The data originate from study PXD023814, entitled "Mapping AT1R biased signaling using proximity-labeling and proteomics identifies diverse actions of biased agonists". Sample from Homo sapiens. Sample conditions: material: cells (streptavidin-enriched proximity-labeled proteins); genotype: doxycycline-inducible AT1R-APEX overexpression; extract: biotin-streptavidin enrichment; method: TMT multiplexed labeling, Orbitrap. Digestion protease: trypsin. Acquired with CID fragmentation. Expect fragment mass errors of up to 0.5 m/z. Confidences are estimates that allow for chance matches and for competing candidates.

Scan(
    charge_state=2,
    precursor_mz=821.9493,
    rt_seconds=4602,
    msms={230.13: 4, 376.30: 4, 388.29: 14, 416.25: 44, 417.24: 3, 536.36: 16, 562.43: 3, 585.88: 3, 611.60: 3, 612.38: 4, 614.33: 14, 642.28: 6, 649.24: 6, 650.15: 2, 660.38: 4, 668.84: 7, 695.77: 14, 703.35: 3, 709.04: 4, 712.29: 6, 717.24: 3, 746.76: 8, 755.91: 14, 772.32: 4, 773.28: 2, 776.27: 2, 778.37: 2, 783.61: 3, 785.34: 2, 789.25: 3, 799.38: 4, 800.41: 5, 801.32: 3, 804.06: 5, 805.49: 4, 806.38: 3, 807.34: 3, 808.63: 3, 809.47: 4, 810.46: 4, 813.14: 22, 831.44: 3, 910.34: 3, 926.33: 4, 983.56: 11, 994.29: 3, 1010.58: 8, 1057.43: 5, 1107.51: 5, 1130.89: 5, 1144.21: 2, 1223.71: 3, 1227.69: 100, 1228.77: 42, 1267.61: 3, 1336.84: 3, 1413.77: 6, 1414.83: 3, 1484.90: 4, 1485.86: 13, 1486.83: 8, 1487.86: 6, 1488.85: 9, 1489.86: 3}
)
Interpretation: (+229.16)-WPFGNYLC(+57.02)K(+229.16)
ID confidence: very strong
Chemical formula: C73[13C]8H117N15[15N]2O17S | Mass error: +5.9 ppm | Explained intensity: 55% | Backbone bonds with an ion: 5 of 8 | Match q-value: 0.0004 | Protein match: Type-1 angiotensin II receptor (AGTR1, P30556) | Position in protein: 94-102 | Neutral mass: 1641.884 Da
Fragment ions: 376.30 -> y1 | 388.29 -> a1 | 416.25 -> b1 | 417.24 -> b1 isotope | 536.36 -> y2 | 614.33 -> y8++ | 660.38 -> b3 | 813.14 -> prec-H2O++ | 831.44 -> b5 | 983.56 -> y6 | 1107.51 -> b7 | 1227.69 -> y8 | 1228.77 -> y8 isotope | 1267.61 -> b8